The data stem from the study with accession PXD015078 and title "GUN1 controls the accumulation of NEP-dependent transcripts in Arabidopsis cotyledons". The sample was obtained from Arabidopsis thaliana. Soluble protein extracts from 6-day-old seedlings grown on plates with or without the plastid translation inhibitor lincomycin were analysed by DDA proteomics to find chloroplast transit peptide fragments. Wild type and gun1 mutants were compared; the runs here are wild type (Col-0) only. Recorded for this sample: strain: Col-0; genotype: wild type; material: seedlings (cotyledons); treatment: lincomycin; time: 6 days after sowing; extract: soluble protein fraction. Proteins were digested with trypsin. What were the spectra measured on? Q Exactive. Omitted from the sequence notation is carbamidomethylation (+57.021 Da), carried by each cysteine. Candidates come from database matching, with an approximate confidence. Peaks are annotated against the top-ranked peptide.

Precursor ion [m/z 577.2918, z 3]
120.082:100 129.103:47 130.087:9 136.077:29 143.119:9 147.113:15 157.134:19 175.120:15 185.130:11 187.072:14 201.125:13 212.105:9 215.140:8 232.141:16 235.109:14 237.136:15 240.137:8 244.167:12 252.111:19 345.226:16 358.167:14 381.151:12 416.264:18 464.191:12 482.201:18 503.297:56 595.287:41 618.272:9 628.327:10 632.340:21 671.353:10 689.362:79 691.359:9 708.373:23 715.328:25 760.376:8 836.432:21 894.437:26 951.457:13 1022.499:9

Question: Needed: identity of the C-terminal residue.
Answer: Arginine (R).

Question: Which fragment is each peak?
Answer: {"y1": 175.120, "y2": 232.141, "y3": 345.226, "y4": 416.264, "y5": 503.297, "y6": 632.340, "y7": 689.362, "y8": 836.432, "y9": 951.457, "y10": 1022.499, "b2": 252.111, "b3": 381.151, "b4": 482.201, "b5": 595.287, "b6": 708.373, "b8": 894.437, "y7-H2O": 671.353, "b4-H2O": 464.191, "internal IA-CO": 157.134, "internal IA": 185.130, "internal AD": 187.072, "internal TL": 215.140, "Imm-F": 120.082}

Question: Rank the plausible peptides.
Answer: NHETLIADFGESAIGR
Match confidence: very high
Other possibilities: nothing close